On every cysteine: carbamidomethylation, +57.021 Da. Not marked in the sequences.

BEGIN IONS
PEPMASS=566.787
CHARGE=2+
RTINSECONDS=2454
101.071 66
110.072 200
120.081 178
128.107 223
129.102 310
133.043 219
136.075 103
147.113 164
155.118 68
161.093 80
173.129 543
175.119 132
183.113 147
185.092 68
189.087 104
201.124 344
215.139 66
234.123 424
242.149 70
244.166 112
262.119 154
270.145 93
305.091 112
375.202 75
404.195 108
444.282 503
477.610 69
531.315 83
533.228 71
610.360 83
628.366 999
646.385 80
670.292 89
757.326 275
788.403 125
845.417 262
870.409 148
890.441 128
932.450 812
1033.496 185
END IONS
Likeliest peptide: VTSGCPSPSLK
Confidence: 0.99
Modifications: only the fixed ones | Formula: C47H81N13O17S | Intensity explained: 65% | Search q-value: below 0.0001 | Protein: Aminomethyltransferase (DPMN_118323, A0A9D4JLT0) | Protein positions: 345-355 | Residues whose order the peaks leave open: P8-L10
Marked peaks: 147.113 = y(1) | 444.282 = y(4) | 531.315 = y(5) | 628.366 = y(6) | 788.403 = y(7) | 845.417 = y(8) | 932.450 = y(9) | 1033.496 = y(10) | 201.124 = b(2) | 129.102 = y(1)-H2O | 610.360 = y(6)-H2O | 183.113 = b(2)-H2O | 270.145 = b(3)-H2O | 173.129 = a(2) | 161.093 = internal TS-CO | 185.092 = internal PS | 189.087 = internal TS | 305.091 = internal SGC | 133.043 = Imm-C(cam)

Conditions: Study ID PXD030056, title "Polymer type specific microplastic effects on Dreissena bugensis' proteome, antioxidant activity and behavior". Organism: Dreissena rostriformis bugensis. Proteins were cut into peptides with trypsin. Recorded on Q Exactive HF-X.